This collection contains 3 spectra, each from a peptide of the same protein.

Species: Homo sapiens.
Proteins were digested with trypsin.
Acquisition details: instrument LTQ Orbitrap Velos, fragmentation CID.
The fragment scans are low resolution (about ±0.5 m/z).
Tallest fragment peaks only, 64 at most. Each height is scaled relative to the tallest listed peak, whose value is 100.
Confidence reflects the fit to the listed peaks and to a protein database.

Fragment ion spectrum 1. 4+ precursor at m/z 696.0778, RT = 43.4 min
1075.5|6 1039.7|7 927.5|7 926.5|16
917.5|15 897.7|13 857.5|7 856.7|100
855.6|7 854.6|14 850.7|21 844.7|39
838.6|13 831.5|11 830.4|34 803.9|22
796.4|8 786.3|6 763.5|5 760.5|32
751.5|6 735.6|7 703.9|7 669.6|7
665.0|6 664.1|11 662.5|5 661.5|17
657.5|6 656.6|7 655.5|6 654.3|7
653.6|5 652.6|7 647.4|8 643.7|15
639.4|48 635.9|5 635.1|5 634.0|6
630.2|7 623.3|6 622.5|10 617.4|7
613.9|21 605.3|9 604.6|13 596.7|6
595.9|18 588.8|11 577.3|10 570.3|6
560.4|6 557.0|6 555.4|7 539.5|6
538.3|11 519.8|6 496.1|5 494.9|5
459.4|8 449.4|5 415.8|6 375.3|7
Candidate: TITSAHTSSTSTSLESDSASPGVSDHGR(+6.02) - 0.99
Assigned peaks:
- 856.7: y26^3
- 639.4: y13^2
- 830.4: y8
- 760.5: y15^2
- 803.9: y16^2
- 595.9: y12^2
- 917.5: y9
- 897.7: b18^2
- 831.5: y8 13C
- 577.3: y5
- 796.4: b16^2
- 703.9: y14^2
- 1075.5: y11

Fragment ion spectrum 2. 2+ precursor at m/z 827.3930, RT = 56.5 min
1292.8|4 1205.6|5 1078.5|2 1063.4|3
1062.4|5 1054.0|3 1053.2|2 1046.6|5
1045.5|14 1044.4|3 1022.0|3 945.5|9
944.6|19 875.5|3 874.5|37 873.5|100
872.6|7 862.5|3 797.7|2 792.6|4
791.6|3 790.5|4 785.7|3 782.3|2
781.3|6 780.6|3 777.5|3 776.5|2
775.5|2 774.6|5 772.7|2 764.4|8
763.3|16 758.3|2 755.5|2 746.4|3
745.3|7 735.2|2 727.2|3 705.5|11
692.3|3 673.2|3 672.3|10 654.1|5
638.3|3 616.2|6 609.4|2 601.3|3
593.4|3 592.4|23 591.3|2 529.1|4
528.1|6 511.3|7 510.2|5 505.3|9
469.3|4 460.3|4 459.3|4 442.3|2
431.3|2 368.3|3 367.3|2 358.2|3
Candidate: GSGC(+57.02)SC(+57.02)TAPALSGPVAR(+6.02) - 0.99
Assigned peaks:
- 873.5: y9
- 874.5: y9 13C
- 592.4: y6
- 944.6: y10
- 763.3: b8-H2O
- 1045.5: y11
- 705.5: y7
- 945.5: y10 13C
- 505.3: y5
- 764.4: b8-H2O 13C
- 781.3: b8
- 1046.6: y11 13C
- 1062.4: b11
- 1205.6: y12
- 1292.8: y13
- 593.4: y6 13C
- 1063.4: b11 13C
- 1044.4: b11-H2O
- 776.5: y8
- 782.3: b8 13C

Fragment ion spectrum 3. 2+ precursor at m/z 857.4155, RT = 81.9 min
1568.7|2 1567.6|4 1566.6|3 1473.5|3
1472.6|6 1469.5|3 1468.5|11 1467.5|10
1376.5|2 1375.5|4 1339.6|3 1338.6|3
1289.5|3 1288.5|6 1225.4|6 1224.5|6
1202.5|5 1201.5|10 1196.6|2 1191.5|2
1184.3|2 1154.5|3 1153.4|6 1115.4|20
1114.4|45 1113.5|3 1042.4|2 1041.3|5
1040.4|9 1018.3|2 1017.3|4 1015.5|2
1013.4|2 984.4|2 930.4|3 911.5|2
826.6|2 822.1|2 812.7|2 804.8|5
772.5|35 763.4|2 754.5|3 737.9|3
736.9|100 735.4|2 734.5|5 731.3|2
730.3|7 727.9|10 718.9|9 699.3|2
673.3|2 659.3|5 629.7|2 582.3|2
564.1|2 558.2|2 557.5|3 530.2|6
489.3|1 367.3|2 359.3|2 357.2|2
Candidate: VAAPSSSPSAEAEYWR(+6.02) - 0.99
Assigned peaks:
- 736.9: y13^2
- 1114.4: y9
- 772.5: y14^2
- 1115.4: y9 13C
- 727.9: y13-H2O^2
- 1201.5: y10
- 730.3: y5
- 1288.5: y11
- 530.2: y3
- 1472.6: y13
- 1202.5: y10 13C
- 659.3: y4
- 1017.3: y8
- 1375.5: y12
- 1473.5: y13 13C
- 1289.5: y11 13C
- 930.4: y7
- 1018.3: y8 13C
- 1376.5: y12 13C
- 731.3: y5 13C
- 984.4: b11

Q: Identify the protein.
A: Brefeldin A-inhibited guanine nucleotide-exchange protein 3 (ARFGEF3, Q5TH69).